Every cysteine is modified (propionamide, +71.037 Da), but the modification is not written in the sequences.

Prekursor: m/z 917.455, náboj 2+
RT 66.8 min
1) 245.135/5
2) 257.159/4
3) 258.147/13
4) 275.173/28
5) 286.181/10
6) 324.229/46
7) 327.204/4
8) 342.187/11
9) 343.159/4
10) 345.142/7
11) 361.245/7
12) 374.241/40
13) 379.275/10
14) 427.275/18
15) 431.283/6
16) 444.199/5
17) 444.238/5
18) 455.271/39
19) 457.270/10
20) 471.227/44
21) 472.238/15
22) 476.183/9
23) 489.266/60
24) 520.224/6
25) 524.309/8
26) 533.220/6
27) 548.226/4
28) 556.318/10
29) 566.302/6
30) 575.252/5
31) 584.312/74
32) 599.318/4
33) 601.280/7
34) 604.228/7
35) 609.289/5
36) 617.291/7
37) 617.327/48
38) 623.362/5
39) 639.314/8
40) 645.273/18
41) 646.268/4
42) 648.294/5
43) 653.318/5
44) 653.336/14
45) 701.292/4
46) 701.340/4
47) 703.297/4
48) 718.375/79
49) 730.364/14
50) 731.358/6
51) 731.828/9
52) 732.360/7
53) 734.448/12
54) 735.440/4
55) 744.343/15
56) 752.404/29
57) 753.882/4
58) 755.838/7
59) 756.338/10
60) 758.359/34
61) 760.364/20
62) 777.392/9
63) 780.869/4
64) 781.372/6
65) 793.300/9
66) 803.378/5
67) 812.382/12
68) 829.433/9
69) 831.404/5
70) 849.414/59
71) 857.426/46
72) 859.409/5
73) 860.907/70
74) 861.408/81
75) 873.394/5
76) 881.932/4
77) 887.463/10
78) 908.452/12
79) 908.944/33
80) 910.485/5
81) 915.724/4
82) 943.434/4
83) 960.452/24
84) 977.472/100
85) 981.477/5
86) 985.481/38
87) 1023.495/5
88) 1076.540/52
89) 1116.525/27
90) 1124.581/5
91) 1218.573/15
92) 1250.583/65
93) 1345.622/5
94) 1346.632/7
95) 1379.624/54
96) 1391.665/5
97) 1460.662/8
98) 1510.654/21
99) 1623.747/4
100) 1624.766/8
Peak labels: {"275.173": "y2", "374.241": "y3", "489.266": "y4", "617.327": "y5", "718.375": "y6", "849.414": "y7", "977.472": "y8", "1076.540": "y9", "1250.583": "y10", "1379.624": "y11", "1510.654": "y12", "755.838": "y12²⁺", "1623.747": "y13", "812.382": "y13²⁺", "860.907": "y14²⁺", "324.229": "b3", "455.271": "b4", "584.312": "b5", "758.359": "b6", "857.426": "b7", "985.481": "b8", "1116.525": "b9", "1345.622": "b11", "1460.662": "b12", "257.159": "y2-H2O", "258.147": "y2-NH3", "472.238": "y4-NH3", "599.318": "y5-H2O", "701.340": "y6-NH3", "831.404": "y7-H2O", "960.452": "y8-NH3", "617.291": "y10-NH3²⁺", "803.378": "y13-H2O²⁺", "566.302": "b5-H2O", "427.275": "a4", "556.318": "a5", "730.364": "a6", "829.433": "a7", "908.452": "prec-H2O²⁺", "908.944": "prec-NH3²⁺", "342.187": "internal PLM", "343.159": "internal QDV", "345.142": "internal TQD", "471.227": "internal PLME", "476.183": "internal MTQD", "533.220": "internal CVQM", "645.273": "internal PLMEC", "744.343": "internal PLMECV", "756.338": "y12²⁺+i", "861.408": "y14²⁺+i", "1346.632": "b11+i"}
Peptide: LPLMECVQMTQDVQK
Est. probability: 0.99
Calculated mass: 1832.8835 Da
Protein match: ATP-dependent 6-phosphofructokinase, platelet type (PFKP, Q01813)
Protein's organism: Homo sapiens
Neutral mass: 1832.895 Da

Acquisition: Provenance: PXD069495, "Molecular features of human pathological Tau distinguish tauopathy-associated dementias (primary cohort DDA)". Sample from Homo sapiens. Experimental condition: material: cerebral cortex; clinical group: chronic traumatic encephalopathy; extract: sarkosyl-insoluble fraction. enzyme=trypsin. MS/MS acquired on timsTOF Pro.